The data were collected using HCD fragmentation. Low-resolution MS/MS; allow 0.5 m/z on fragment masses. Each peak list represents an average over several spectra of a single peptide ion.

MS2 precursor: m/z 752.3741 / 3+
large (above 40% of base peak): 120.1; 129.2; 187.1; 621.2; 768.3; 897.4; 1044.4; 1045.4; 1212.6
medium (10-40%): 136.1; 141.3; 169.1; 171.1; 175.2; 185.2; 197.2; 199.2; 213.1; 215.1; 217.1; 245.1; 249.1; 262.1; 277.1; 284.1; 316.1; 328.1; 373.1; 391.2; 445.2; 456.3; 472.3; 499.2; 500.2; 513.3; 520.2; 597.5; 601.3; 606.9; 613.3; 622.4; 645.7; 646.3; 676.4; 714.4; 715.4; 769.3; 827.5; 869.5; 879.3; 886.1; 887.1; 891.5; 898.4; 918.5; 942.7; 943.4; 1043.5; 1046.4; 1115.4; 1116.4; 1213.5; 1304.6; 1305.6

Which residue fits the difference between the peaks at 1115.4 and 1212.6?
The spacing comes out at 97.2. That corresponds to proline (P), residue mass 97.1.

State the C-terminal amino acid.
Arginine, R.

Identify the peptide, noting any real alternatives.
{"TLKEELLTDPAFEFTEESR": "99%"}

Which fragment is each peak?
{"Imm-F": 120.1, "y1": 175.2, "a2": 187.1, "b2-H2O": 197.2, "b2": 215.1, "y2-NH3": 245.1, "y2": 262.1, "y3-H2O": 373.1, "y3": 391.2, "b4": 472.3, "b9-H2O²⁺": 513.3, "y4": 520.2, "b11-H2O²⁺": 597.5, "b5": 601.3, "y10²⁺": 606.9, "y5": 621.2, "y5 isotope": 622.4, "b6": 714.4, "b6 isotope": 715.4, "y6": 768.3, "y6 isotope": 769.3, "b7": 827.5, "y7": 897.4, "y7 isotope": 898.4, "b9": 1043.5, "y8": 1044.4, "y8 isotope": 1045.4, "y9": 1115.4, "y9 isotope": 1116.4, "y10": 1212.6, "y10 isotope": 1213.5}

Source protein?
Farnesyl pyrophosphate synthase (FPS, P49353), residues 22 to 40.

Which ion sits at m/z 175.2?
Peak at m/z 175.2, assigned y1: the last residue (R), charge 1+.

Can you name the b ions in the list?
b2, b4, b5, b6, b7 and b9.